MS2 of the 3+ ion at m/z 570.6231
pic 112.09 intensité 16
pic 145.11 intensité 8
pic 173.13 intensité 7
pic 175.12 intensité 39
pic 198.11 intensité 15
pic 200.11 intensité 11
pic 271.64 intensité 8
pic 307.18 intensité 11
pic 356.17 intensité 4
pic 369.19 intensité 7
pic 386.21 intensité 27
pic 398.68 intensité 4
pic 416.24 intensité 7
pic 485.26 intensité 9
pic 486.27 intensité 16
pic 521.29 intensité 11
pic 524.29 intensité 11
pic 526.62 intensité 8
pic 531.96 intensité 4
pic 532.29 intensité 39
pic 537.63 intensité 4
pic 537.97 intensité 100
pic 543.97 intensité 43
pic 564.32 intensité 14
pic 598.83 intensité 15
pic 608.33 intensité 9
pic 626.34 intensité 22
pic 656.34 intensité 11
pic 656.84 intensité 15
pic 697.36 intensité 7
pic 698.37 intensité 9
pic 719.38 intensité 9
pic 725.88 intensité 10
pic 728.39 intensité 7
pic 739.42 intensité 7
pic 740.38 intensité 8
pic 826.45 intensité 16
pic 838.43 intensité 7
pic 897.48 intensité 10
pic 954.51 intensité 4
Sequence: (itraq4)-RDS(ph)GVGASLTRPNR
Match confidence: almost certain, 99%
Modified residues: an iTRAQ 4-plex tag on the N-terminus and phosphorylation on S3 | Elemental formula: C63[13C]3H117N25[15N]O25P | Precursor error: -1.0 ppm | Backbone bonds with an ion: 6 of 13 | Source protein: StAR-related lipid transfer protein 13 (Stard13, Q923Q2) | Neutral mass: 1708.847 Da | Order taken from the database: R1-D2, G4-V5, A7-R11, P12-N13
What each peak is:
y(1)	175.12
y(3)	386.21
y(9)(2+)	486.27
y(11)(2+)	564.32
b(2)	416.24
b(6)(2+)	398.68
y(3)-NH3	369.19
y(5)-NH3	626.34
y(6)-NH3	739.42
y(7)-NH3	826.45
y(8)-NH3	897.48
y(9)-NH3	954.51
y(12)-H3PO4(2+)	598.83
y(13)-H3PO4(2+)	656.34
b(2)-NH3(2+)	200.11
b(3)-H3PO4	485.26
b(4)-H3PO4(2+)	271.64
b(6)-H3PO4	698.37
b(13)-H3PO4(2+)	719.38
precursor-H3PO4(3+)	537.97
imm(R-NH3)	112.09
intact tag	145.11
y(13)-H3PO4(2+)+i	656.84

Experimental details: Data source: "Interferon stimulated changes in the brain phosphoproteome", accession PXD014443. Organism of origin: Mus musculus. Sample conditions: material: primary astrocytes; extract: singly phosphorylated peptides; fraction: 2. Digestion of the proteins employed trypsin. For these measurements the instrument was Q Exactive.